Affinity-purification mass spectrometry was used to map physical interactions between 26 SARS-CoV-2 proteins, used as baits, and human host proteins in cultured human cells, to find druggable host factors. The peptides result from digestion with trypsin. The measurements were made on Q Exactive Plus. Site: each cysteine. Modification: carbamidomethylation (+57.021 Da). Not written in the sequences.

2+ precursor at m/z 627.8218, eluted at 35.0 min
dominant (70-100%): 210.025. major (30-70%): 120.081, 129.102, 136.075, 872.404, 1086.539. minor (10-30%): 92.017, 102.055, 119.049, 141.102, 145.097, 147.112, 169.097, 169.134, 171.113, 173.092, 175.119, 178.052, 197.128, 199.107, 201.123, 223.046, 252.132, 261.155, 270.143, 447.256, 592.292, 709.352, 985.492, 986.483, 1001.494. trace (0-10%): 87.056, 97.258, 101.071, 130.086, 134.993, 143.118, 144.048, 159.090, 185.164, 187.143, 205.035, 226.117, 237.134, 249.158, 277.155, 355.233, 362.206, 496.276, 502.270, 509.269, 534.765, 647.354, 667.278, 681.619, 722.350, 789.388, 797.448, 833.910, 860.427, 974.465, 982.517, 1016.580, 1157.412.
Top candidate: APTLYAEFTNK
Match confidence: 0.99
Other candidates: n/a
Mods: none; Molecular formula: C58H87N13O18; Precursor mass error: -0.1 ppm; Intensity explained: 46%; Bond coverage: 9 of 10; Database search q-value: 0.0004; Observed mass: 1253.629 Da; Residues whose order the peaks leave open: A6-E7
Matched peaks:
87.06 imm. N
102.06 imm. E
120.08 imm. F
129.10 y1-18
130.09 y1-17
136.08 imm. Y
141.10 a2
147.11 y1
169.10 b2
252.13 b3-18
261.16 y2
270.14 b3
362.21 y3
509.27 y4
534.77 y9-18^2+
592.29 y10^2+
709.35 y6
872.40 y7
985.49 y8
1086.54 y9